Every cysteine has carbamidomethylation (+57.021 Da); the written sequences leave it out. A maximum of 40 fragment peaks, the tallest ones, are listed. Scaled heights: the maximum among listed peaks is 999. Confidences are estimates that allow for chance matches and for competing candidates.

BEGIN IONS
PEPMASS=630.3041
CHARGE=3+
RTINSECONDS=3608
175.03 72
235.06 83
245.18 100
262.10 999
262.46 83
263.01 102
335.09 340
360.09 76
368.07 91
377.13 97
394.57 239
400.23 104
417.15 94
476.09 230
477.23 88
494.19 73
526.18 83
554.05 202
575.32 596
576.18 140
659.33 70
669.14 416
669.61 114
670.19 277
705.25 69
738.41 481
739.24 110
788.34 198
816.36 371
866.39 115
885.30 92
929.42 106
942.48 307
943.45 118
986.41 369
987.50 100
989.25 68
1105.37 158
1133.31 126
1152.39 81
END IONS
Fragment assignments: 175.03 y1 +R | 262.10 y2 +S | 377.13 y3 +D | 575.32 y5 +VV | 738.41 y6 +Y | 885.30 y7 +F | 942.48 y8 +G | 245.18 y2-NH3 | 360.09 y3-NH3 | 417.15 b4-H2O | 816.36 b7-H2O | 929.42 b8-H2O | 986.41 b9-H2O | 739.24 y6 isotope | 943.45 y8 isotope | 987.50 b9-H2O isotope
Proposed sequence: EPAHHDFLGFYVVDSR (very strong)
Modifications: none | Molecular formula: C87H121N23O25 | Calculated mass: 1887.8904 Da | Mass error: +0.0 ppm | Explained intensity: 54% | Cleavages seen: 7 of 15

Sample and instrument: Enzymatic digestion was performed using trypsin. Fragmented by HCD. MS2 resolution: low (0.5 m/z tolerance).